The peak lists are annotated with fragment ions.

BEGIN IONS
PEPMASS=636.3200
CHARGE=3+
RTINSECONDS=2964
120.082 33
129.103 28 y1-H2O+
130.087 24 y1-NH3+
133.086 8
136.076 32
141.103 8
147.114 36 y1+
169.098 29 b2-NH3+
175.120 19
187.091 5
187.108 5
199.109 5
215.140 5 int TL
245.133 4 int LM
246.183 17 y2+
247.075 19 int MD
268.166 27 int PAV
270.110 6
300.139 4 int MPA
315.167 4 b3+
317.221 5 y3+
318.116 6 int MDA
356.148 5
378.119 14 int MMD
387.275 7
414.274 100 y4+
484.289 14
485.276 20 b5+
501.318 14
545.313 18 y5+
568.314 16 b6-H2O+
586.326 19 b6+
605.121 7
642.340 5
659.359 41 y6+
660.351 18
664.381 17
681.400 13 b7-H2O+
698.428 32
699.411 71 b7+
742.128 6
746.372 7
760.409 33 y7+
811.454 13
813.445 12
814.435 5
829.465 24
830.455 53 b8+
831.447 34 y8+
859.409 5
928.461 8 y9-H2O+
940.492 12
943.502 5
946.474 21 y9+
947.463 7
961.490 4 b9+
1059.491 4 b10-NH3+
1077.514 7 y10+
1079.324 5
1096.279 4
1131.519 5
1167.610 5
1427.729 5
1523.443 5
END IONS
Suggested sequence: KGQ[Deamidated]AVTLMMDATNMPAVK
Match confidence: near certain
Competing matches: none
Cleavages seen: 14 of 17
Protein: Squalene synthase (FDFT1, P37268)
Protein positions: 318-335
Taxon: Homo sapiens

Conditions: Sampled organism(s): Homo sapiens. Peptides were produced with trypsin as the protease. Fragmentation = HCD.